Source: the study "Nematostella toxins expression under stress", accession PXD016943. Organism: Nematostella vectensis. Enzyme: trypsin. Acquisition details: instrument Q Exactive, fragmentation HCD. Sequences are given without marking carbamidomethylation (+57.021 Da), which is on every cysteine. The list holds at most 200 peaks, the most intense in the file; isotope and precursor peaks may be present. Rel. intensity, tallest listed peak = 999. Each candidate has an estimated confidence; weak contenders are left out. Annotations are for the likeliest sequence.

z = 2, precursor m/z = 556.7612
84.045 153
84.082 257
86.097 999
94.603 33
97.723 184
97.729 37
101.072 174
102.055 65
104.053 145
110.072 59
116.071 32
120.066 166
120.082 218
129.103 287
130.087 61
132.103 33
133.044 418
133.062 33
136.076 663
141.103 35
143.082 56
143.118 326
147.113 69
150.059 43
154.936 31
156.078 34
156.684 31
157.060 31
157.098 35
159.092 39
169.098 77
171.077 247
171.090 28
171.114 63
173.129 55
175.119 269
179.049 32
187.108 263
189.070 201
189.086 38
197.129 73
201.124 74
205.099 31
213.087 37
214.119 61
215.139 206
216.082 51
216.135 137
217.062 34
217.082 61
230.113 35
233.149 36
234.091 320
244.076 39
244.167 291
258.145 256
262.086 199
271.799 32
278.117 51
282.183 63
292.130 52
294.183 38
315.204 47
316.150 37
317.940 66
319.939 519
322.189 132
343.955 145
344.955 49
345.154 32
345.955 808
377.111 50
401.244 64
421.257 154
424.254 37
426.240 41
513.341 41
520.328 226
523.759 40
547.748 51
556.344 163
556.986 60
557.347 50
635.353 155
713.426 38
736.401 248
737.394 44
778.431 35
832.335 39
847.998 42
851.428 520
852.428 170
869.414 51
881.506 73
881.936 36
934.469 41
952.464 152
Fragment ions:
* 120.082 = Imm-F
* 133.044 = a1
* 175.119 = y1
* 234.091 = a2
* 244.076 = b2-H2O
* 262.086 = b2
* 316.150 = int(TDV)
* 322.189 = y2
* 377.111 = b3
* 421.257 = y3
* 520.328 = y4
* 547.748 = p-H2O²⁺
* 635.353 = y5
* 736.401 = y6
* 851.428 = y7
* 852.428 = y7 13C
* 934.469 = y8-H2O
Match: CTDTDVVFR (0.99)
PTMs: only the fixed ones
Molecular formula: C46H73N13O17S
Calculated monoisotopic mass: 1111.4968 Da
Precursor error: +9.9 ppm
Intensity explained: 26%
Bonds covered: 7 of 8
Peptide ends: one end was not made by the enzyme
Residues whose order the peaks leave open: C1-T2